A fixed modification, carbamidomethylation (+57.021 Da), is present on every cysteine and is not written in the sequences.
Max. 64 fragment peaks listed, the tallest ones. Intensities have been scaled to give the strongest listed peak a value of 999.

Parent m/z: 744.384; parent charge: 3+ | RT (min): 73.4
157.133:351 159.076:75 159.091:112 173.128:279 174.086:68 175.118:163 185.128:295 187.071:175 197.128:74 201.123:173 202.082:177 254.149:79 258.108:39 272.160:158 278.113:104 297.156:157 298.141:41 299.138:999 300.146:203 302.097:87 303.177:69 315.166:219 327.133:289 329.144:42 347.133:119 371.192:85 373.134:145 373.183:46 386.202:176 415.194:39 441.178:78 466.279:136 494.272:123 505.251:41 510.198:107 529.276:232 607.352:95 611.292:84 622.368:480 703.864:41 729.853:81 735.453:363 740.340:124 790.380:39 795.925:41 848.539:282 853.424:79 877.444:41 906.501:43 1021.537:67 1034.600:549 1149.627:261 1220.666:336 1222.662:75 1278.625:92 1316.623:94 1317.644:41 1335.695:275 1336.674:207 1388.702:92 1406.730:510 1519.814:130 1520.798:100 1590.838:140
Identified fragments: 466.28 is y3 +YRK, 622.37 is y5 +GV, 735.45 is y6 +L, 848.54 is y7 +I, 1034.60 is y9 +GE, 1149.63 is y10 +D, 1220.67 is y11 +A, 1335.70 is y12 +D, 1406.73 is y13 +A, 703.86 is y13^2, 1519.81 is y14 +I, 1590.84 is y15 +A, 795.93 is y15^2, 327.13 is b2 +YY, 441.18 is b3 +N, 303.18 is y5-17^2, 510.20 is b4-18, 299.14 is a2, 157.13 is int(IA-28), 159.08 is int(AD-28), 173.13 is int(SI-28), 174.09 is int(NS-28), 185.13 is int(IA), 187.07 is int(AD), 201.12 is int(SI), 202.08 is int(NS), 254.15 is int(SIA-18), 258.11 is int(ADA), 272.16 is int(SIA), 278.11 is int(YN), 297.16 is int(NSI-18), 302.10 is int(DAD), 315.17 is int(NSI), 371.19 is int(AIAD), 373.13 is int(ADAD), 386.20 is int(NSIA)
Possible peptides:
  YYNSIAIADADGEILGVYRK | near certain, 99%
Molecular formula: C101H155N25O32; Share of listed intensity explained: 75%; Bonds covered: 13 of 19; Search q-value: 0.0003; From protein: N-carbamoylputrescine amidase (SAMN04488557_3332, A0A1I7NSX8); Location: 99-118; Measured neutral mass: 2230.130 Da

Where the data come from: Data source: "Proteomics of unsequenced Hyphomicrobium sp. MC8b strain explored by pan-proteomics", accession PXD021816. Species of origin: Hyphomicrobium sp. MC8b. Experimental condition: strain: MC8b; material: cells; medium: mineral minimal medium; time: exponential phase; genome: PRJEB40967. Digested with trypsin. Mass spectrometer used: Q Exactive HF.